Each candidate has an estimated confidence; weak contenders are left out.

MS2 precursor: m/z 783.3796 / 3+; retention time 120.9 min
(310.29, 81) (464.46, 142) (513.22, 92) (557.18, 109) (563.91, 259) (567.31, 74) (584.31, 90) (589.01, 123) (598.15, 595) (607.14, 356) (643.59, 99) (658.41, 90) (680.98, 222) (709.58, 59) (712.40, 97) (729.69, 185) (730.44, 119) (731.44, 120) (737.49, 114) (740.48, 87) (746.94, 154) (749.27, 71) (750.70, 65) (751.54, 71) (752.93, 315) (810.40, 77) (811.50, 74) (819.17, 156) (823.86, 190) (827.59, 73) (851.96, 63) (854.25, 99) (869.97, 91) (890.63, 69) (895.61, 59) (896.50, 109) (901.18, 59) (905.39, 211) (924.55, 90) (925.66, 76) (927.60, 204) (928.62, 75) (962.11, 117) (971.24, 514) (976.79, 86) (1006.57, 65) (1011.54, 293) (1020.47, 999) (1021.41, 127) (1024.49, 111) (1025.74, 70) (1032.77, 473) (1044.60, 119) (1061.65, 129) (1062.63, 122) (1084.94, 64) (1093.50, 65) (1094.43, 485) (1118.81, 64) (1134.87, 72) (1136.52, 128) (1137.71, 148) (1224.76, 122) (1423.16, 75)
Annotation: 310.29 y3, 712.40 y7, 924.55 y9, 1136.52 y11, 607.14 b12++, 819.17 b16++, 905.39 b18++, 1020.47 b20++, 1093.50 b21++, 1006.57 b10-H2O, 598.15 b12-H2O++ or b12-NH3++, 1024.49 b10 or y20++
Suggested sequence: DANPATHAFVTSPDIVTAMVFSG
Chance of being right: 90%
Modified residues: none
Share of listed intensity explained: 30%
Bond coverage: 6 of 22
Taxon: Schizosaccharomyces pombe

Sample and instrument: The biological material was derived from Schizosaccharomyces pombe OY26. The sample: strain: oy26; material: whole cell lysate; extract: in-gel digest with AspN. Proteins were digested with Asp-N. Recorded with CID fragmentation (instrument: LTQ Orbitrap Elite). Expect fragment mass errors of up to 0.5 m/z.